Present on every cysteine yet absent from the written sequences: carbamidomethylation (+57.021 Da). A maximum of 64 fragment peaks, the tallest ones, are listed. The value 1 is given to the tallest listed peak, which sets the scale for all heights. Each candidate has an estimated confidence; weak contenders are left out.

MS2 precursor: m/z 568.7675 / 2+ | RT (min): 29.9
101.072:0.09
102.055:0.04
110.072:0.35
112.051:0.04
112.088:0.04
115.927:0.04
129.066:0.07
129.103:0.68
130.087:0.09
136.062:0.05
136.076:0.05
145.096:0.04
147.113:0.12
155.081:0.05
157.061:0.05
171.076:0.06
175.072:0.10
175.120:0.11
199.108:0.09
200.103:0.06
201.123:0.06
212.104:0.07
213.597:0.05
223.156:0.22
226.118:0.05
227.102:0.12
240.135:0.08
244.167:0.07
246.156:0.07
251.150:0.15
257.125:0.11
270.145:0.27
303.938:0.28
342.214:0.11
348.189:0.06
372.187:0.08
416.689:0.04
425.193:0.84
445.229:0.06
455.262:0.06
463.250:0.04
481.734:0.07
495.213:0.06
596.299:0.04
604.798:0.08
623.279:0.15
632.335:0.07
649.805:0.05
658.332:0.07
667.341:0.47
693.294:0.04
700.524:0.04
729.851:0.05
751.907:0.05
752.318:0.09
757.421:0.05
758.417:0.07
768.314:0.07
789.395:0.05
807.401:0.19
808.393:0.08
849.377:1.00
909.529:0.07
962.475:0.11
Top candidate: SSLPECSTQK
Confidence: confident
Mods: only the fixed ones
Molecular formula: C45H77N13O19S
Calculated mass: 1135.5179 Da
Precursor error: +2.2 ppm
Intensity explained: 45%
Backbone bonds with an ion: 6 of 9
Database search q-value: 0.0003
Protein: Apoptotic chromatin condensation inducer in the nucleus (Acin1, Q9JIX8)
Residues: 508-517
Species: Mus musculus
Residues whose order the peaks leave open: S7-Q9
Peak labels: y7 = 849.377, y7++ = 425.193, y1-H2O = 129.103, b3-H2O = 270.145, y5 = 623.279, y1 = 147.113, b2 = 175.072, y6 = 752.318, y1-NH3 = 130.087, immonium Q = 101.072, y8++ = 481.734, b2-H2O = 157.061, y4 = 463.250, immonium E = 102.055

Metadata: The sample analysed here came from Mus musculus. Recorded for this sample: genotype: wild type; health: healthy. Digestion was done with trypsin. Recorded with HCD fragmentation (instrument: Q Exactive HF-X).